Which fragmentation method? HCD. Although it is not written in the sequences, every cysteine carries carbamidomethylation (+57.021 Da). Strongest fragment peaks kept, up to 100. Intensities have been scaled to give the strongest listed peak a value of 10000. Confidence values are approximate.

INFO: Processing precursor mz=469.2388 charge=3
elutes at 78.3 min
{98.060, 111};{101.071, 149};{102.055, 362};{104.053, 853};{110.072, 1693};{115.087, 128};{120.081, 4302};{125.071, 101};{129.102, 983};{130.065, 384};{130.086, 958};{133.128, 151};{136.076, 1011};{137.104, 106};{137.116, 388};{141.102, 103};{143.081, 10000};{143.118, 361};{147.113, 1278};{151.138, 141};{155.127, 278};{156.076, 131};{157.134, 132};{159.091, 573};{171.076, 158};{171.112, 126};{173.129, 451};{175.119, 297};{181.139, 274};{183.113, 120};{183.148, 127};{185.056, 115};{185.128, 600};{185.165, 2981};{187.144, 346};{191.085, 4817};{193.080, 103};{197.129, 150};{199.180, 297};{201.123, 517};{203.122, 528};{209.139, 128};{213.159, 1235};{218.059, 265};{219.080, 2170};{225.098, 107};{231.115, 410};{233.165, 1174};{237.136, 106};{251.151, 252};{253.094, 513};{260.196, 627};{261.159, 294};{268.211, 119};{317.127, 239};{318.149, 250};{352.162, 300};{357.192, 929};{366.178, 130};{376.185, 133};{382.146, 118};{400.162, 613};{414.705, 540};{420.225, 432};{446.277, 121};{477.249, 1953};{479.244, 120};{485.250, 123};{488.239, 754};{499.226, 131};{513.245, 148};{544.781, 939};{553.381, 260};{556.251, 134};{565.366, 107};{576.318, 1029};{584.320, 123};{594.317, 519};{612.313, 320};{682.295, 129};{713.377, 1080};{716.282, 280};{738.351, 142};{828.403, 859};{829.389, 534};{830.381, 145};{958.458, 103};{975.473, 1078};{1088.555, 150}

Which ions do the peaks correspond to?
191.09: a2+, 120.08: immonium F, 185.17: internal VL-CO, 219.08: b2+, 477.25: y4+, 110.07: immonium H, 147.11: y1+, 213.16: internal VL, 233.17: internal LF-CO, 713.38: y6+, 975.47: y8+, 576.32: y5+, 129.10: y1-H2O+, 130.09: y1-NH3+, 544.78: y9++, 357.19: y6++, 828.40: y7+, 104.05: immonium M, 488.24: y8++, 260.20: y2+, 400.16: internal FDH, 414.71: y7++, 203.12: internal MV-CO, 594.32: y10++, 253.09: internal DH, 420.23: y3+, 231.12: internal MV, 352.16: internal DHV, 261.16: internal LF, 218.06: internal GC, 318.15: b3+, 317.13: internal VGC, 1088.56: y9+, 513.25: internal LFDH, 830.38: b7+, 376.19: internal LFD, 209.14: internal HV-CO, 225.10: internal DH-CO, 237.14: internal HV

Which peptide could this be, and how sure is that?
SMVLFDHVGCLK (confidence 99%)

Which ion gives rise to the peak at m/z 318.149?
The annotation at m/z 318.149 is b3+, which stands for the first 3 residues (SMV), charge 1+.

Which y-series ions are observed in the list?
y1, y2, y3, y4, y5, y6, y7, y8, y9 and y10.